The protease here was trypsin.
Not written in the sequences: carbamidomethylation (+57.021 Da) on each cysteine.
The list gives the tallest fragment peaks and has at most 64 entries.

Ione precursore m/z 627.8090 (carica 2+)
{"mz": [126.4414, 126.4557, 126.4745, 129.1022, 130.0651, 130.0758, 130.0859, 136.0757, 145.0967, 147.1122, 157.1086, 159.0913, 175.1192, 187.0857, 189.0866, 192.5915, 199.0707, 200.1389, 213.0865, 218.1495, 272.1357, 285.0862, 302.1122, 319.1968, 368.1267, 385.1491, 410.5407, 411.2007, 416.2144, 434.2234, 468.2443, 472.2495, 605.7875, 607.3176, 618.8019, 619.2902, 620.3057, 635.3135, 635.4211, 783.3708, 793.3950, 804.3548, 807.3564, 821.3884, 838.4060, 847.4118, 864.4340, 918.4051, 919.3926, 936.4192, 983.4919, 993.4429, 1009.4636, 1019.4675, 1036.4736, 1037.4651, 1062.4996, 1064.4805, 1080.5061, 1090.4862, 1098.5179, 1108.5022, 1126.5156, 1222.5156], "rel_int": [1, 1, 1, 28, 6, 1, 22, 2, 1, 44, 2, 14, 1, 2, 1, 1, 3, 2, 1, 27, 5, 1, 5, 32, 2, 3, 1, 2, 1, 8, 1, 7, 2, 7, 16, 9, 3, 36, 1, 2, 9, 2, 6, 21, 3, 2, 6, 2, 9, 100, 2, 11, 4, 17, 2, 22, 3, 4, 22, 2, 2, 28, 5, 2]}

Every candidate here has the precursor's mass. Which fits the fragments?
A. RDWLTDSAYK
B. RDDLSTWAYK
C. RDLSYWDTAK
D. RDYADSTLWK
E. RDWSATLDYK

C fits best. Per candidate, the matched b and y ions number 6 for A, 5 for B, 16 for C, 5 for D and 5 for E.

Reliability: very strong
Fragment matches: y1-H2O (129.1022); y1-NH3 (130.0859); immonium Y (136.0757); y1 (147.1122); immonium W (159.0913); y2-H2O (200.1389); y2 (218.1495); b2 (272.1357); internal-WD (302.1122); y3 (319.1968); b6²⁺ (411.2007); y4-H2O (416.2144); y4 (434.2234); b4 (472.2495); a5 (607.3176); precursor-H2O²⁺ (618.8019); precursor-NH3²⁺ (619.2902); y5 (620.3057); b5 (635.3135); y6 (783.3708); a6 (793.3950); b6 (821.3884); b7-H2O (918.4051); b7-NH3 (919.3926); b7 (936.4192); y8 (983.4919); b8-H2O (1019.4675); b8 (1037.4651); y9-H2O (1080.5061); b9-H2O (1090.4862); y9 (1098.5179); b9 (1108.5022)